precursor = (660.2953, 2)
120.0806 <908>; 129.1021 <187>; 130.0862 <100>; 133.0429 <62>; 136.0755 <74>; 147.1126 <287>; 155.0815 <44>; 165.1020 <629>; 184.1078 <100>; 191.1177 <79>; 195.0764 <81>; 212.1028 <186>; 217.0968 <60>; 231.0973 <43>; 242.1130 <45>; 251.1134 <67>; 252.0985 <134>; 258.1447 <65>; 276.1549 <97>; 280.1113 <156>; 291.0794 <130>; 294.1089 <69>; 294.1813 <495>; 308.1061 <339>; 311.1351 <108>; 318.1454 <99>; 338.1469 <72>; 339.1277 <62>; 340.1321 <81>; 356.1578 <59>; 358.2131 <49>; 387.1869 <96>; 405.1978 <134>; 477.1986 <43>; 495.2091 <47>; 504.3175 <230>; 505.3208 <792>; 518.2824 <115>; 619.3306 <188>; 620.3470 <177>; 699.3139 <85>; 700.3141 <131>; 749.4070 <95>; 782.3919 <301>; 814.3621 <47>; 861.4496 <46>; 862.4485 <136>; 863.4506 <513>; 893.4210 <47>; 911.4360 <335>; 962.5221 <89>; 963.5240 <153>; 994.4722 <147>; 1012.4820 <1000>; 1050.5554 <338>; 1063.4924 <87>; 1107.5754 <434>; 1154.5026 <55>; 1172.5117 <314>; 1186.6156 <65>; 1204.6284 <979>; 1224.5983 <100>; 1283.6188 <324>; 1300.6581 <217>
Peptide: FC[Carbamidomethyl]TEYTIEEK
Confidence in the match: 99%
Chemical formula: C58H86N12O21S
Precursor mass error: +0.7 ppm
Neutral mass: 1318.576 Da
Order not shown by the fragments: none
Fragment ions:
y1	147.1126
y2	276.1549
y3	405.1978
y4	518.2824
y5	619.3306
y6	782.3919
y7	911.4360
y8	1012.4820
y9	1172.5117
b2	308.1061
y1-H2O	129.1021
y1-NH3	130.0862
y2-H2O	258.1447
y3-H2O	387.1869
y7-H2O	893.4210
y8-H2O	994.4722
y9-H2O	1154.5026
a2	280.1113
internal-TEYT	495.2091
imm F	120.0806
imm C(cam)	133.0429
imm Y	136.0755

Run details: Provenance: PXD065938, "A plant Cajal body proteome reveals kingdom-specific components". Organism of origin: Nicotiana benthamiana. Conditions of this sample: material: leaf nuclear fractions and isolated Cajal bodies; extract: fluorescence-activated sorted nuclei and particles, crosslink reversed; method: label-free, Orbitrap Exploris 480, top20 HCD; pooled peak list. Peptides were generated by digestion with trypsin. The peak lists were processed by MaxQuant, which moves fragments of known charge to their 1+ m/z.